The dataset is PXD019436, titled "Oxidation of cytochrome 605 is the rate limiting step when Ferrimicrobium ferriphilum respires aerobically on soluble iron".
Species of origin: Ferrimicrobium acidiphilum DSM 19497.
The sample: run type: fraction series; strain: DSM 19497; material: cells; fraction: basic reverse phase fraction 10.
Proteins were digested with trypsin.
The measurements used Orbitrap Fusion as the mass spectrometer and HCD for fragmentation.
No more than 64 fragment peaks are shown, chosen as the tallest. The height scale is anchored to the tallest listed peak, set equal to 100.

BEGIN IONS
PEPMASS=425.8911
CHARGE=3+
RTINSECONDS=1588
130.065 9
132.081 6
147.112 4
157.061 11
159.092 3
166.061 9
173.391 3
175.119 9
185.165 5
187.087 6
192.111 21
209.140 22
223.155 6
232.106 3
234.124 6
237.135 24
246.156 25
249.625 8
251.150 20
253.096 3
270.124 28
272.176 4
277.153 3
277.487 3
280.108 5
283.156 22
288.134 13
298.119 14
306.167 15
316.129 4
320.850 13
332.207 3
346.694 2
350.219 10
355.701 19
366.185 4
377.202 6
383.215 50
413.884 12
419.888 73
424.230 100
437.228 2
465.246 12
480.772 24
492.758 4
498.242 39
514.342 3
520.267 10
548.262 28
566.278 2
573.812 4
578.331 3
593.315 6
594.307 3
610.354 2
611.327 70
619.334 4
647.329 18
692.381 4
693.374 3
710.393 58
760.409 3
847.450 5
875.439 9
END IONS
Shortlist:
#1 EWIHVLDHAR [near certain]
PTMs: none | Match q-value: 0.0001 | Organism: Ferrimicrobium acidiphilum | Order not shown by the fragments: none
Labelled peaks:
ion	m/z
imm(W)	159.092
y1	175.119
y3++	192.111
internal HV-CO	209.140
internal IH-CO	223.155
internal HV	237.135
y2	246.156
y4++	249.625
internal IH	251.150
internal DH	253.096
y7+++	283.156
a2	288.134
b2-H2O	298.119
y5++	306.167
b2	316.129
y8+++	320.850
y6-H2O++	346.694
internal IHV	350.219
y6++	355.701
y3-NH3	366.185
y3	383.215
prec-H2O+++	419.888
y7++	424.230
internal WIH	437.228
internal HVLD	465.246
y8++	480.772
y4	498.242
b4-H2O	548.262
y9++	573.812
y5-H2O	593.315
y5	611.327
b5-H2O	647.329
y6-H2O	692.381
y6-NH3	693.374
y6	710.393
b6-H2O	760.409
y7	847.450
b7-H2O	875.439